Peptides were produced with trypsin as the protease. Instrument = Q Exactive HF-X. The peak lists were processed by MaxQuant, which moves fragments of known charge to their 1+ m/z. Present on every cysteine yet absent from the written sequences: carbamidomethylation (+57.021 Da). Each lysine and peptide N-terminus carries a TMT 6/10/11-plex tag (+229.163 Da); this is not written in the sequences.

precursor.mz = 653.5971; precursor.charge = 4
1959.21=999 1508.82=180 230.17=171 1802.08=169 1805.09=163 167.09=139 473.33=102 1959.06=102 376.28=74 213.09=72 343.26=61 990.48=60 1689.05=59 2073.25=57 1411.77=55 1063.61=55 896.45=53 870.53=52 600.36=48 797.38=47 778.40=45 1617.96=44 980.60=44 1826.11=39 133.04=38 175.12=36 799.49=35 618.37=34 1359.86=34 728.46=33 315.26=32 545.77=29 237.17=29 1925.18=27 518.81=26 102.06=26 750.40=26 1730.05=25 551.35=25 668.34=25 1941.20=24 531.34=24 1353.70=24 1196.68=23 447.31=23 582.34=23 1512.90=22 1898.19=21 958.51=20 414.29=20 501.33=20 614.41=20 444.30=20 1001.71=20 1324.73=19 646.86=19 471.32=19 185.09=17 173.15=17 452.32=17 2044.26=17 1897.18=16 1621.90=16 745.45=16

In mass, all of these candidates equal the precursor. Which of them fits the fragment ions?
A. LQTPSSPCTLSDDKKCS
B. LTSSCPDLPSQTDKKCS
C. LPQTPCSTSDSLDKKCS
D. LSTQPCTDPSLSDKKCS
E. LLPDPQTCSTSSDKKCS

Final answer: B, LTSSCPDLPSQTDKKCS. Counting the matched b and y ions gives 3 for A, 12 for B, 2 for C, 3 for D and 2 for E.

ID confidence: 99%
What each peak is: 133.04 immonium C(cam), 230.17 intact tag, 315.26 a1, 343.26 b1, 444.30 b2, 531.34 b3, 600.36 b4-H2O, 618.37 b4, 750.40 a5, 778.40 b5, 980.60 y4, 990.48 b7, 1196.68 y6, 1324.73 y7, 1411.77 y8, 1508.82 y9, 1621.90 y10